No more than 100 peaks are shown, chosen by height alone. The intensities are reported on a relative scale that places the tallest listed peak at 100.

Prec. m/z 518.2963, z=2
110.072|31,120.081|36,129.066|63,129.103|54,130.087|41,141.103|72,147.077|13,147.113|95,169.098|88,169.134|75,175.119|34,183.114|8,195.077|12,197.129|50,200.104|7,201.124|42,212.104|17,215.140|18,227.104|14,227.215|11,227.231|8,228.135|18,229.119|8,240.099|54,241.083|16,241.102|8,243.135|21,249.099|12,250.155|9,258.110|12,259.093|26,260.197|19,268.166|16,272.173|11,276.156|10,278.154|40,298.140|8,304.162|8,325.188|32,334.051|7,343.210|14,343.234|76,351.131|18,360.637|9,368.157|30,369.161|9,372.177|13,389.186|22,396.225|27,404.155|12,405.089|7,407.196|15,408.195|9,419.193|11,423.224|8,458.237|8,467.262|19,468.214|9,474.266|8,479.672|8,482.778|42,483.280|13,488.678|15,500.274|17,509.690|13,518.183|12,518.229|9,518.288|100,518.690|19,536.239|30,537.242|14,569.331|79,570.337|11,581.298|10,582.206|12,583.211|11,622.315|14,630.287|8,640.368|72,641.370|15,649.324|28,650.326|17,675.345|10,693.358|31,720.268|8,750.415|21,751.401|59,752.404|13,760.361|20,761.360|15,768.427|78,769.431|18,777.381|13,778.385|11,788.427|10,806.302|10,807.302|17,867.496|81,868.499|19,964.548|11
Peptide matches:
#1 APVQAPEPVK	near certain, 99%
Elemental formula: C47H78N12O14 | Theoretical neutral mass: 1034.5760 Da | Mass error: +1.9 ppm | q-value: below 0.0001 | Protein: FILIA-N KH-like domain-containing protein (si:ch73-366l1.5, A0A286YA42) | Organism: Danio rerio | Measured neutral mass: 1034.578 Da | Order taken from the database: P6-E7, P8-V9
Matched peaks: 129.103 y1-H2O+; 130.087 y1-NH3+; 141.103 a2+; 147.113 y1+; 169.098 b2+; 169.134 PV-CO internal; 197.129 PV internal; 200.104 QA internal; 227.104 PE internal; 228.135 VQ internal; 250.155 b3-H2O+; 268.166 b3+; 298.140 APE internal; 325.188 PVQ internal; 343.234 y3+; 396.225 b4+; 423.224 PEPV internal; 467.262 b5+; 474.266 y9-NH3++; 482.778 y9++; 483.280 y9++ iso1; 569.331 y5+; 570.337 y5+ iso1; 640.368 y6+; 641.370 y6+ iso1; 675.345 b7-H2O+; 693.358 b7+; 750.415 y7-H2O+; 751.401 y7-NH3+; 752.404 y7-NH3+ iso1; 768.427 y7+; 769.431 y7+ iso1; 867.496 y8+; 868.499 y8+ iso1; 964.548 y9+

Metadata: Biological source: Danio rerio. Proteins were subjected to digestion with trypsin. Method used for fragmentation: HCD.